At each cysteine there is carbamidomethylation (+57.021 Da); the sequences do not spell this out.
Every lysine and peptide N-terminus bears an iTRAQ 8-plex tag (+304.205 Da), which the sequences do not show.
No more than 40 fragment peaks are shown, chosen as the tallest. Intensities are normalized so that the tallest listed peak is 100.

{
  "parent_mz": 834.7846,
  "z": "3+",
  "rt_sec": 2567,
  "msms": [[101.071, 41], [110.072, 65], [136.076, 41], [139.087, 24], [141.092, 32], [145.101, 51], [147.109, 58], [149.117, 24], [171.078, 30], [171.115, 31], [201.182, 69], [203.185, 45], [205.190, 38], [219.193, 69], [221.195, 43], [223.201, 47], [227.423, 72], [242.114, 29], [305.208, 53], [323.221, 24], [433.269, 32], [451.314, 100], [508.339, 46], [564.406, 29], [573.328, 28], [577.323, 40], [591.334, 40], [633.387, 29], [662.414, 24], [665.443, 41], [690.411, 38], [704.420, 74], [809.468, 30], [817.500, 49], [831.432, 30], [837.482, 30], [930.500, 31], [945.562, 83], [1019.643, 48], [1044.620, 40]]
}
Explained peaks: y1 +K = 451.314, y4 +GCY = 831.432, y5 +V = 930.500, b1 +Q = 433.269, b3 +GT = 591.334, b4 +L = 704.420, b5 +I = 817.500, b6 +Q = 945.562, b7 +V = 1044.620, b3-H2O = 573.328, imm Q = 101.071, imm Y = 136.076, cleaved tag = 305.208
Likeliest peptide: QGTLIQVPSSAGEVGCYK (prob. 99%)
Modified residues: only the fixed ones | Calculated monoisotopic mass: 2501.3409 Da | Precursor mass error: -3.6 ppm | Order taken from the database: G2-T3, P8-E13, G15-Y17

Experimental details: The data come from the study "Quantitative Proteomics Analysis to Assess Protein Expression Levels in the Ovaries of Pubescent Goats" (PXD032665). The sample is from Capra hircus. Conditions of this sample: strain: Anhui white goat; material: ovary; itraq mix: prepubertal and pubertal ovaries. Proteolytic enzyme: trypsin. Run on Q Exactive HF.